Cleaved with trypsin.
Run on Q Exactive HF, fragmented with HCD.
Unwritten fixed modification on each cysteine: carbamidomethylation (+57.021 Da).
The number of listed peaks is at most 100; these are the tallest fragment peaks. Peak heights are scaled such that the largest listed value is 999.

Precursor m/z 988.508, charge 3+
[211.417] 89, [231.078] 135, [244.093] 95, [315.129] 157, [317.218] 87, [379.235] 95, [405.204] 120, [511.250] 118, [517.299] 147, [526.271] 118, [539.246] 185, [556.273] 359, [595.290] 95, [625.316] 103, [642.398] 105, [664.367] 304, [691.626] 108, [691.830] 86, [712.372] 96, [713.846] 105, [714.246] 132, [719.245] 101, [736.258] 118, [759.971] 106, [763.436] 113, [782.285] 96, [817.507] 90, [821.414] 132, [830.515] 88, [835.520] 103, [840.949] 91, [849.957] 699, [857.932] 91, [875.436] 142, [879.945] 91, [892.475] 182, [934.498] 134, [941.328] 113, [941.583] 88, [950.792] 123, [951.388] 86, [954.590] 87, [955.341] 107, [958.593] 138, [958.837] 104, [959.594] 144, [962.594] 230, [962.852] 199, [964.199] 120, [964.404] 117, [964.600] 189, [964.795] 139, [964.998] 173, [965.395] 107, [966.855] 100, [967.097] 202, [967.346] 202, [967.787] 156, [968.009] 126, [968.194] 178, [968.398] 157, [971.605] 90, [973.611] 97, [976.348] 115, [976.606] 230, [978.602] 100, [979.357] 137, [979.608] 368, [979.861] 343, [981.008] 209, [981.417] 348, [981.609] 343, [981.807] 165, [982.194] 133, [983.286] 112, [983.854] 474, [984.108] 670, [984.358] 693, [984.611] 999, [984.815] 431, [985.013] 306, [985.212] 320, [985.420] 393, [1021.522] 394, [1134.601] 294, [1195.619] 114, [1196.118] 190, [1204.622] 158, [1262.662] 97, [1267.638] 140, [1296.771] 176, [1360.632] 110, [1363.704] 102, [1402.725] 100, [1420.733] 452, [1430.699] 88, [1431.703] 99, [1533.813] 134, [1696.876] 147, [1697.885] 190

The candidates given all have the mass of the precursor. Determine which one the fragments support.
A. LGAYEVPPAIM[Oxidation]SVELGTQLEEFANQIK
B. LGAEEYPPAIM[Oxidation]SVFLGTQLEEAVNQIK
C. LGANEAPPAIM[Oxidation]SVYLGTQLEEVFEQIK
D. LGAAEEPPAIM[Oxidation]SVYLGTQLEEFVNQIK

C
Match counts for b and y ions: 0 for A, 0 for B, 17 for C and 1 for D.

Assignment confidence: very strong, 99%
Ion assignments: 517.299 [y4], 664.367 [y5 +F], 763.436 [y6 +V], 892.475 [y7 +E], 1021.522 [y8 +E], 1134.601 [y9 +L], 1262.662 [y10 +Q], 1363.704 [y11 +T], 1420.733 [y12 +G], 1533.813 [y13 +L], 1696.876 [y14 +Y], 1204.622 [y21++], 556.273 [b6], 821.414 [b9 +PPA], 934.498 [b10 +I], 1267.638 [b13 +M[Oxidation]SV], 1430.699 [b14 +Y], 1402.725 [y12-H2O], 1195.619 [y21-H2O++], 1196.118 [y21-NH3++], 539.246 [b6-NH3], 315.129 [internal ANE], 379.235 [internal PPAI], 526.271 [internal PPAIM[Oxidation]], 1431.703 [b14 M+1], 1697.885 [y14 M+1]